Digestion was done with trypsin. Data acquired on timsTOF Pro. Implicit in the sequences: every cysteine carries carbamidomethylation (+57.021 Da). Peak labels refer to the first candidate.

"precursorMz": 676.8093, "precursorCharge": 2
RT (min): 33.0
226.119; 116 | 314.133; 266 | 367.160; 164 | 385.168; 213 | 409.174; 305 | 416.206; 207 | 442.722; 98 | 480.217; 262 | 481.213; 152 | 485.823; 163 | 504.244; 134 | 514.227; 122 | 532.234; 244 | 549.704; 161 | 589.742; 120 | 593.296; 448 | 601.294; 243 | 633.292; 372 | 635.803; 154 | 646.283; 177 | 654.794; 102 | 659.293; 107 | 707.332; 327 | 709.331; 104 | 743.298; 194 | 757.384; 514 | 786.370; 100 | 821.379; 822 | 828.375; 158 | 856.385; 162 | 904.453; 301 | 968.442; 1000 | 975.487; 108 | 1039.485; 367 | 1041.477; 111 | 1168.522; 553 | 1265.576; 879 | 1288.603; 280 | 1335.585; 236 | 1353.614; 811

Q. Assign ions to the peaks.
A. 409.17 = y(3) +M(+15.99)DK, 480.22 = y(4) +A, 593.30 = y(5) +L, 707.33 = y(6) +N, 821.38 = y(7) +N, 968.44 = y(8) +F, 1039.49 = y(9) +A, 1168.52 = y(10) +E, 1265.58 = y(11) +P, 633.29 = y(11)^2, 314.13 = b(3) +SPE, 385.17 = b(4) +A, 532.23 = b(5) +F, 646.28 = b(6) +N, 757.38 = y(7)-CH4SO, 904.45 = y(8)-CH4SO, 975.49 = y(9)-CH4SO, 601.29 = y(11)-CH4SO^2, 367.16 = b(4)-H2O, 514.23 = b(5)-H2O, 743.30 = b(7)-NH3, 856.39 = b(8)-NH3, 504.24 = a(5)

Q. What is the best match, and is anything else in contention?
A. SPEAFNNLAM(+15.99)DK - firm

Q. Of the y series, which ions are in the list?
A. y3, y4, y5, y6, y7, y8, y9, y10 and y11.

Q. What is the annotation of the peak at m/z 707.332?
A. Assignment for m/z 707.332: y(6), i.e. the last 6 residues (NLAMDK), charge 1+.